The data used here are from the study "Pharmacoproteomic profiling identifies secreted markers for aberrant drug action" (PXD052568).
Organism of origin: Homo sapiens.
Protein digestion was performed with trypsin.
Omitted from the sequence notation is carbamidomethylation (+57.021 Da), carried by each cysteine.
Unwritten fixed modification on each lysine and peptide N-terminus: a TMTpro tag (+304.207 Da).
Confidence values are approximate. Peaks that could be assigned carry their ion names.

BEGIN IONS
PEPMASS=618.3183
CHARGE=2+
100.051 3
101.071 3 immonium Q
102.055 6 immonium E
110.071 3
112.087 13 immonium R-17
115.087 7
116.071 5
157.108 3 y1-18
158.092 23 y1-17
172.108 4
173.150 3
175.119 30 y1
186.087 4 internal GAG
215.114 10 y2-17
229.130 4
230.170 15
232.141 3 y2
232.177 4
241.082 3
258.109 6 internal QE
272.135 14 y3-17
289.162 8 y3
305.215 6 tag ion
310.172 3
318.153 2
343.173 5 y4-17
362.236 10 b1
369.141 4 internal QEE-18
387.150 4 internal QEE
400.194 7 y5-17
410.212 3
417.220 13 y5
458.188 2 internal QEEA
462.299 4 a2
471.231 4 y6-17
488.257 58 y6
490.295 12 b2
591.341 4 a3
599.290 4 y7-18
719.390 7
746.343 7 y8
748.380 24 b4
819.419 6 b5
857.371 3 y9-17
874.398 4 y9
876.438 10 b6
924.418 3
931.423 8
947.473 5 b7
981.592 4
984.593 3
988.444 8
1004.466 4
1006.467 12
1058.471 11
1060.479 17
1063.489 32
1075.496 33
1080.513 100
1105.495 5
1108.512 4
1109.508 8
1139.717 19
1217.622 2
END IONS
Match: GQEEAGAGGR (confident)
Theoretical neutral mass: 1234.6227 Da | Precursor mass error: -0.5 ppm | Backbone bonds with an ion: 8 of 9 | Neutral mass: 1234.622 Da